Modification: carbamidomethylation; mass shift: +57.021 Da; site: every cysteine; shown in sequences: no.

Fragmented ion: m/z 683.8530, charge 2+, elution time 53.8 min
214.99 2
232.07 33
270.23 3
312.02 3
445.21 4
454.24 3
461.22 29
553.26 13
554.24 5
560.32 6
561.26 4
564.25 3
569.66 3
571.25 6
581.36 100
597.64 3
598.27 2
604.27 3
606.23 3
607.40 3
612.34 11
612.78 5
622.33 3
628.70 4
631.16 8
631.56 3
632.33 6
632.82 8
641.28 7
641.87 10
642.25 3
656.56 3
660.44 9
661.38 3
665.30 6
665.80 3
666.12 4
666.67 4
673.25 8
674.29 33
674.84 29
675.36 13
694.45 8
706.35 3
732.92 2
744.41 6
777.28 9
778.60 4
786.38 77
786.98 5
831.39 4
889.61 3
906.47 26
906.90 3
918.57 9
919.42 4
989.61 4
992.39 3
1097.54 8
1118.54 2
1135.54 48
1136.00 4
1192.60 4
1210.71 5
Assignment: RIPVDLPDNDGR (99%)
Elemental formula: C57H95N19O20 | Monoisotopic mass: 1365.7001 Da | Precursor mass error: -6.3 ppm | Cleavages seen: 6 of 11 | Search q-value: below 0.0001 | Organism: Prymnesium parvum | Order taken from the database: P3-D5, P7-D8, N9-D10, G11-R12
Fragment annotation: 232.07 is y2; 270.23 is b2; 461.22 is y4; 553.26 is a5; 564.25 is b5-NH3; 581.36 is b5; 673.25 is y6; 674.84 is parent-H2O++; 694.45 is b6; 786.38 is y7; 906.47 is b8; 1097.54 is y10; 1118.54 is b10-NH3; 1135.54 is b10; 1210.71 is y11

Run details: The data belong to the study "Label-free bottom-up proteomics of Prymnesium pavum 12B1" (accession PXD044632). The sample analysed here came from Prymnesium parvum. The enzyme used for digestion was trypsin. Measured on Orbitrap Fusion (CID). MS2 resolution: low (0.5 m/z tolerance).